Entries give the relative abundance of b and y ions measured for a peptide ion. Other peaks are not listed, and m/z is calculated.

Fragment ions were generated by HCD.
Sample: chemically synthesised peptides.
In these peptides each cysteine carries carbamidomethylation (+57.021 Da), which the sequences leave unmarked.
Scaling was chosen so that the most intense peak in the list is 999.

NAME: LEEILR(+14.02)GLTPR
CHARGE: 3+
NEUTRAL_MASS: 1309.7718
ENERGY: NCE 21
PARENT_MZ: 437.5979
m/z (Th)     Abund        label
======================================
243.134      160          b2
357.224      20           y6++
372.177      20           b3
384.734      10           b6++
413.767      50           y7++
470.309      100          y8++
534.830      999          y9++
543.325      20           y5
599.351      490          y10++

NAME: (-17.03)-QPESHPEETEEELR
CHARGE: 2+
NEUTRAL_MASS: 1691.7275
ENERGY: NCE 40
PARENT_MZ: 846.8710
m/z (Th)     Abund        label
======================================
175.119      330          y1
209.092      150          b2
288.203      370          y2
338.135      110          b3
417.246      110          y3
425.167      40           b4
546.288      130          y4
562.226      160          b5
566.262      30           y9++
634.791      10           y10++
675.331      30           y5
776.378      150          y6
788.321      30           b7
905.421      150          y7
917.364      30           b8
1018.411     10           b9
1034.464     100          y8
1131.516     999          y9
1147.454     20           b10
1268.575     30           y10
1276.496     10           b11
1405.539     10           b12

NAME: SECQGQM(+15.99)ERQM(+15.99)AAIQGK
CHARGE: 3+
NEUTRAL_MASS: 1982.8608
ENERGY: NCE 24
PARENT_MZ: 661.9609
m/z (Th)     Abund        label
======================================
217.082      315          b2
377.113      210          b3
505.171      105          b4
509.777      105          y9++
574.298      158          y10++
647.816      210          y11++
711.845      105          y12++
740.356      999          y13++
804.385      526          y14++
884.400      841          y15++

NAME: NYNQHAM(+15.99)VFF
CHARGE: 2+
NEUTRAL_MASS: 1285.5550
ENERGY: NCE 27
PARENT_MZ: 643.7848
m/z (Th)     Abund        label
======================================
166.086      470          y1
278.114      170          b2
313.155      709          y2
364.659      20           b6++
392.156      20           b3
412.223      20           y3
438.177      629          b7++
487.711      310          b8++
657.274      90           b5
728.311      140          b6
767.354      40           y6
875.346      599          b7
895.413      20           y7
974.415      999          b8
1009.456     190          y8
1121.483     200          b9

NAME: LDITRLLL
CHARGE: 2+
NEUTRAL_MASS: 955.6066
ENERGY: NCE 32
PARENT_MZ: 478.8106
m/z (Th)     Abund        label
======================================
132.102      140          y1
229.118      310          b2
245.186      40           y2
300.179      80           b5++
514.371      100          y4
599.351      270          b5
615.419      629          y5
712.435      330          b6
728.503      999          y6
825.519      210          b7
843.530      999          y7

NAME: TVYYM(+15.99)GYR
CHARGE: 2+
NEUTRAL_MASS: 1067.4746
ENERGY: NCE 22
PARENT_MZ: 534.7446
m/z (Th)     Abund        label
======================================
201.123      420          b2
364.187      60           b3
395.204      50           y3
434.687      390          y6++
484.221      20           y7++
527.250      10           b4
542.239      80           y4
705.302      200          y5
868.366      999          y6
967.434      10           y7

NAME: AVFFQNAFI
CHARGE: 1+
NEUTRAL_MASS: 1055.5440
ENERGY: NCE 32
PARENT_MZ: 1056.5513
m/z (Th)     Abund        label
======================================
171.113      250          b2
279.170      160          y2
318.181      999          b3
465.250      240          b4
592.309      70           y5
593.308      130          b5
707.351      170          b6
778.388      380          b7
925.457      30           b8

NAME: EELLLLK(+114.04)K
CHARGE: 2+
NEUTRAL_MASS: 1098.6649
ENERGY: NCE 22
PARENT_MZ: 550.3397
m/z (Th)     Abund        label
======================================
147.113      200          y1
259.092      519          b2
364.755      40           y5++
372.177      410          b3
389.251      380          y2
421.297      200          y6++
485.261      250          b4
485.818      40           y7++
502.335      949          y3
598.345      160          b5
615.419      999          y4
711.429      50           b6
728.503      440          y5
841.587      270          y6
953.567      40           b7

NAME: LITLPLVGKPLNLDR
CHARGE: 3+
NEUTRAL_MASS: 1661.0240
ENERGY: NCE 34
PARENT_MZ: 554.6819
m/z (Th)     Abund        label
======================================
175.119      120          y1
227.175      250          b2
328.223      160          b3
364.208      20           y6++
403.230      10           y3
428.256      20           y7++
456.767      40           y8++
506.301      180          y9++
517.273      30           y4
562.843      90           y10++
611.369      999          y11++
630.357      20           y5
667.911      70           y12++
718.435      140          y13++
727.410      699          y6
774.977      10           y14++
855.505      60           y7
912.526      410          y8
1011.595     220          y9
1124.679     60           y10
1221.731     120          y11

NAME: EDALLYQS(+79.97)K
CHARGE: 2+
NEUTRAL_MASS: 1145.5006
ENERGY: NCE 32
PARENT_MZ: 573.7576
m/z (Th)     Abund        label
======================================
147.113      500          y1
245.077      819          b2
314.111      260          y2
316.114      939          b3
429.198      180          b4
442.170      120          y3
605.233      999          y4
718.317      959          y5
831.401      280          y6
902.438      619          y7
1000.402     410          b8
1017.465     130          y8